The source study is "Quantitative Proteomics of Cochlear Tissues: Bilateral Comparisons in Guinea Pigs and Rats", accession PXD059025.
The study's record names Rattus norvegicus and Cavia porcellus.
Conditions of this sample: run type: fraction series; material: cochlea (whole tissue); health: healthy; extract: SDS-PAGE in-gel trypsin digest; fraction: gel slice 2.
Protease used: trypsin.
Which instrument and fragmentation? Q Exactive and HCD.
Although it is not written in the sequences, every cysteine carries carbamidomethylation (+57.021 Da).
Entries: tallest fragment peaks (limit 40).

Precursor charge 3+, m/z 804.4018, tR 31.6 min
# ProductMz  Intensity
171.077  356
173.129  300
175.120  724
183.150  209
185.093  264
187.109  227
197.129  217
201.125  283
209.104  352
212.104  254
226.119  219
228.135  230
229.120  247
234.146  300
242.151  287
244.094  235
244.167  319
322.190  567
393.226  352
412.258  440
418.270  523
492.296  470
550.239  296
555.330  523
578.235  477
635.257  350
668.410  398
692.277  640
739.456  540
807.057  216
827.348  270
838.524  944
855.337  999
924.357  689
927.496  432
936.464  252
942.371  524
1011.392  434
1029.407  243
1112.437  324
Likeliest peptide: [Gln->pyro-Glu]-QQNSHGGYSSTQDTVVALHALSK
Confidence: 0.99
Other contenders: none close
Error: +13.4 ppm
Intensity explained: 66%
Backbone bonds with an ion: 12 of 22
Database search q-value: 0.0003
Neutral mass: 2410.184 Da
Peak annotations: y4-NH3^2 = 201.125; HA internal = 209.104; a2 = 212.104; y2 = 234.146; QD internal = 244.094; ALH internal = 322.190; ALHA internal = 393.226; y4 = 418.270; a5 = 550.239; y5 = 555.330; b5 = 578.235; b6 = 635.257; y6 = 668.410; b7 = 692.277; y7 = 739.456; a8 = 827.348; y8 = 838.524; b8 = 855.337; b9-H2O = 924.357; b9 = 942.371; b10-H2O = 1011.392; b10 = 1029.407; b11-H2O = 1112.437